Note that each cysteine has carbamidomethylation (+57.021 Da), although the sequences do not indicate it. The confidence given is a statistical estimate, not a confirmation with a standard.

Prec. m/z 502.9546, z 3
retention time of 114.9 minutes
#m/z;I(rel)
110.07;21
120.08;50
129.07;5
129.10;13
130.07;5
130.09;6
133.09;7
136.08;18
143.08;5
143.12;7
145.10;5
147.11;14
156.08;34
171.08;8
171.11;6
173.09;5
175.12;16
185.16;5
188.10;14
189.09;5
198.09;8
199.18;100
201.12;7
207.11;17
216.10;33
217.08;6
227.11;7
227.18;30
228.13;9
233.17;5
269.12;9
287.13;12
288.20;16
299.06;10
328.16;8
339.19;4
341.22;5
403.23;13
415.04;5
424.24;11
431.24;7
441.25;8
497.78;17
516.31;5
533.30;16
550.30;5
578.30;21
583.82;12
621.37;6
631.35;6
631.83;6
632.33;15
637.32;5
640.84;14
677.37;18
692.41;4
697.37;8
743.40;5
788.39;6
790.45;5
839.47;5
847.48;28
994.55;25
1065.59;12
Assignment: LLNTAFGLVHLTAH
Probability correct: 99%
Close rivals: none
Explained intensity: 71%
Species: Homo sapiens
Neutral mass: 1505.842 Da
Fragment matches:
110.07: imm(H)
120.08: imm(F)
143.12: int GL-CO
145.10: int TA-CO
156.08: y1
171.11: int GL
173.09: int TA
188.10: int NT-CO
198.09: int NT-H2O
199.18: a2
216.10: int NT
227.11: y2
227.18: b2
228.13: int LN
269.12: int NTA-H2O
287.13: int NTA
328.16: y3
339.19: y6^2+
341.22: b3
424.24: y8^2+
441.25: y4
497.78: y9^2+
533.30: y10^2+
578.30: y5
583.82: y11^2+
631.83: y12-H2O^2+
632.33: y12-NH3^2+
640.84: y12^2+
677.37: y6
697.37: y13^2+
790.45: y7
847.48: y8
994.55: y9
1065.59: y10

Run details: The sample originates from Homo sapiens. Sample details: material: glioblastoma cell line cells. The fragments were produced by HCD.